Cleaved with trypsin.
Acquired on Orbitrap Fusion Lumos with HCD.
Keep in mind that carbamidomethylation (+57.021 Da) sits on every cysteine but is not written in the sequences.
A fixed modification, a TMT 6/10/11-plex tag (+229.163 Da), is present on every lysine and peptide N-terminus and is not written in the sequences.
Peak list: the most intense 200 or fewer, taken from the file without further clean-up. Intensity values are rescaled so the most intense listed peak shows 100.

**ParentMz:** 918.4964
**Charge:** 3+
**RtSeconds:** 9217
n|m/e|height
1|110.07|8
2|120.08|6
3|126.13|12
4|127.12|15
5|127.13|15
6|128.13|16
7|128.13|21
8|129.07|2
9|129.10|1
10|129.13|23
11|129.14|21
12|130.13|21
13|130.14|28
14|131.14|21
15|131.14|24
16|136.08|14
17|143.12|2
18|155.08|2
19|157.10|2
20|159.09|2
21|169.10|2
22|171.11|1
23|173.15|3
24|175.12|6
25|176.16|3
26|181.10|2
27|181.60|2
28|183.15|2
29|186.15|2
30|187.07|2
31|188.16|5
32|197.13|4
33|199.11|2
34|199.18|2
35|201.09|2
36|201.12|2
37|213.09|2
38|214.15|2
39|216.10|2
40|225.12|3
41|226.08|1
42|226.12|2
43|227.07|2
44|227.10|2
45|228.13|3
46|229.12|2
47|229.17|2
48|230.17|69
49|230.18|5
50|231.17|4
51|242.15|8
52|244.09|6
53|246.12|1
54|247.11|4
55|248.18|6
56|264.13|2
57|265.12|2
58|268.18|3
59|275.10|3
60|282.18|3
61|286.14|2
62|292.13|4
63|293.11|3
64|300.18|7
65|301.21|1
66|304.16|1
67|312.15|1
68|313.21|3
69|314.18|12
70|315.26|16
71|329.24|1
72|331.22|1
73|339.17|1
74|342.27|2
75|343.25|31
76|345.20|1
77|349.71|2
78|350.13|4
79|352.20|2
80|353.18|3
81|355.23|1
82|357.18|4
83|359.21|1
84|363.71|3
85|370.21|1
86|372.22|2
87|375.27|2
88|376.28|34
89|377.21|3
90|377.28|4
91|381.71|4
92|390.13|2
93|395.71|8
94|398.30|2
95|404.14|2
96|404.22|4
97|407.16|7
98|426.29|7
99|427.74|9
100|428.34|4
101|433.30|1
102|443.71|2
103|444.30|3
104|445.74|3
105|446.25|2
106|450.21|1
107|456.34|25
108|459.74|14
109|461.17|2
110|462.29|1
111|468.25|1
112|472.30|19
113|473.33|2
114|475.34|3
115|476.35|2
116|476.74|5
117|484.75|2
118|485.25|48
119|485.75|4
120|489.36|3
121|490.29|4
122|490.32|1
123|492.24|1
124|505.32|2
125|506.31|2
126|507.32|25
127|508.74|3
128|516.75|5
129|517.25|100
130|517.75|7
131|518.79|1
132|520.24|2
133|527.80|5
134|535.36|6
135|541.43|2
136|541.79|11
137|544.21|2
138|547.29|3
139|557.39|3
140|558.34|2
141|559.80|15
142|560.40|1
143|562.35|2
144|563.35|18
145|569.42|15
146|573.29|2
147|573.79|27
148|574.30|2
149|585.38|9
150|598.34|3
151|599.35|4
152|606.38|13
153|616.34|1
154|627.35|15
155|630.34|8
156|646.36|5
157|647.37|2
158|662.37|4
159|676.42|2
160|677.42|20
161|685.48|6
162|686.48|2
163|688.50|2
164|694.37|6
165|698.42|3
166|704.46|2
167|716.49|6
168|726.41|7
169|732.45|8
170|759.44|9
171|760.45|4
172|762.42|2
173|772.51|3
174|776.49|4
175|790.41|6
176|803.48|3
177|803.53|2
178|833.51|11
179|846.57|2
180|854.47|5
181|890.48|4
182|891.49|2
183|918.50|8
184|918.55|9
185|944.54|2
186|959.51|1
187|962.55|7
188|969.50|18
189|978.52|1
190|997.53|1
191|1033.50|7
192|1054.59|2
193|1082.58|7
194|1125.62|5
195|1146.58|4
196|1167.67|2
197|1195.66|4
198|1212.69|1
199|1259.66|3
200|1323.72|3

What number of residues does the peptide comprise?
It contains 19 residues.

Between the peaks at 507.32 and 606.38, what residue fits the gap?
The spacing of 99.06 matches valine (V), whose residue mass is 99.07.

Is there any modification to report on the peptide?
Yes, oxidation on M1.

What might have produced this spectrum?
M[Oxidation]LHYQDLLQLQYEGVAVMK
Probability: 99%

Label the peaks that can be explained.
110.07 imm(H) | 126.13 tag reporter | 127.12 tag reporter | 127.13 tag reporter | 128.13 tag reporter | 128.13 tag reporter | 129.13 tag reporter | 129.14 tag reporter | 130.13 tag reporter | 130.14 tag reporter | 131.14 tag reporter | 131.14 tag reporter | 136.08 imm(Y) | 228.13 internal GVA | 230.17 whole tag | 231.17 whole tag 13C | 286.14 internal EGV | 314.18 b3++ | 350.13 internal YEG | 355.23 internal LLQ | 357.18 internal QDL | 370.21 internal QLQ | 376.28 y1+ | 377.21 b1+ | 377.28 y1+ 13C | 395.71 b4++ | 407.16 internal YQD | 426.29 b2-CH4SO+ | 459.74 b5++ | 462.29 a2+ | 490.29 b2+ | 507.32 y2+ | 508.74 b6-NH3++ | 517.25 b6++ | 517.75 b6++ 13C | 520.24 internal YQDL | 544.21 internal HYQD | 563.35 b3-CH4SO+ | 573.79 b7++ | 574.30 b7++ 13C | 599.35 a3+ | 606.38 y3+ | 627.35 b3+ | 630.34 b8++ | 677.42 y4+ | 694.37 b9++ | 726.41 b4-CH4SO+ | 762.42 a4+ | 776.49 y5+ | 790.41 b4+ | 833.51 y6+ | 854.47 b5-CH4SO+ | 944.54 y7-H2O+ | 962.55 y7+ | 969.50 b6-CH4SO+ | 1033.50 b6+ | 1082.58 b7-CH4SO+ | 1125.62 y8+ | 1146.58 b7+ | 1195.66 b8-CH4SO+ | 1259.66 b8+ | 1323.72 b9-CH4SO+

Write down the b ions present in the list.
b1, b2, b3, b4, b5, b6, b7, b8 and b9.